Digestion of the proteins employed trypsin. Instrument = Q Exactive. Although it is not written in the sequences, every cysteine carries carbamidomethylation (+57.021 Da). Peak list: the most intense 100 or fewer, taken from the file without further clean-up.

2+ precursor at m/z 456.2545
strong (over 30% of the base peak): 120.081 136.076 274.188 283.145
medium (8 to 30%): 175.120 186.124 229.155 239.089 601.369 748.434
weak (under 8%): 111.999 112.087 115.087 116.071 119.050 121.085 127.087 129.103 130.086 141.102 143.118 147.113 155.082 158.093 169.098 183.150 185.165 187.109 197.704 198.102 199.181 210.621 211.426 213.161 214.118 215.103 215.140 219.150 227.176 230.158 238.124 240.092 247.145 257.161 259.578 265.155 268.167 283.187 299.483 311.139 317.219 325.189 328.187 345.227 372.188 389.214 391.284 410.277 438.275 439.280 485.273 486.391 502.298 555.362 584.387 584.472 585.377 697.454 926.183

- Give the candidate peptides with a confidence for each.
  YFVIDVR (confident)

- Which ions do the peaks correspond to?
  imm. R-NH3 112.087
imm. F 120.081
imm. F isotope 121.085
imm. Y 136.076
y1-NH3+ 158.093
y1+ 175.120
int. VI-CO 185.165
int. DV-CO 187.109
int. VI 213.161
int. DV 215.103
int. FV-CO 219.150
int. FV 247.145
y2-NH3+ 257.161
y2+ 274.188
a2+ 283.145
b2+ 311.139
int. VID 328.187
y3-NH3+ 372.188
y3+ 389.214
y4-NH3+ 485.273
y4+ 502.298
y5+ 601.369
y6+ 748.434

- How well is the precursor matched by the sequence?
  Calculated m/z: 456.2529; error: +3.5 ppm.